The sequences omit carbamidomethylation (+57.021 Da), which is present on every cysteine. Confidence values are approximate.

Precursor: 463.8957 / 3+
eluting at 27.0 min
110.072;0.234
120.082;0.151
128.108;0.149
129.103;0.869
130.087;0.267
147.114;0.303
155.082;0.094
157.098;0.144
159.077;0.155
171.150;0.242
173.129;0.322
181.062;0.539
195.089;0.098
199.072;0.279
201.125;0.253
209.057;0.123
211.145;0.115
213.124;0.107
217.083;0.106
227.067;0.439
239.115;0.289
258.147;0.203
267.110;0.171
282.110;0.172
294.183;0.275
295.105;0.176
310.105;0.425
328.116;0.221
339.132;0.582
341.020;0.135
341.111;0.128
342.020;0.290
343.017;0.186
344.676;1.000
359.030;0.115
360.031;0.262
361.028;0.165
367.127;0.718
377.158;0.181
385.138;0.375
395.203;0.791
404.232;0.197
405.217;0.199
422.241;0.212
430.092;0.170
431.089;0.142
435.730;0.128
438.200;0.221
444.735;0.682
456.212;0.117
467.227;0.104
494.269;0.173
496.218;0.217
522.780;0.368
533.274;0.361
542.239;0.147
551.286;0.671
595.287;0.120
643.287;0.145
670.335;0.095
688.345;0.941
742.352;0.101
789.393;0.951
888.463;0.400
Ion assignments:
110.072: immonium H
120.082: immonium F
129.103: y1-H2O
130.087: y1-NH3
147.114: y1
157.098: internal GV
159.077: internal TG
173.129: internal VT-CO
201.125: internal VT
217.083: a2
227.067: b2-H2O
239.115: internal TH
258.147: internal TGV
267.110: internal HE
294.183: y2
328.116: b3-H2O
344.676: y5^2
385.138: b4-H2O
395.203: y6^2
404.232: y3-H2O
405.217: y3-NH3
422.241: y3
435.730: y7-H2O^2
444.735: y7^2
467.227: internal VTHE
494.269: y8^2
496.218: internal THEQ
522.780: y9^2
533.274: y4-H2O
542.239: internal HEQF
551.286: y4
670.335: y5-H2O
688.345: y5
789.393: y6
888.463: y7
Match: EDTGVVTHEQFK - 0.99
Modified residues: none
Calculated monoisotopic mass: 1388.6572 Da
Explained intensity: 66%
Cleavages seen: 9 of 11
Protein: Serine/threonine-protein kinase PAK 6 (PAK6, Q9NQU5)
Position in protein: 380-391
Species: Homo sapiens

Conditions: Taxon: Homo sapiens. MS/MS fragmentation: HCD.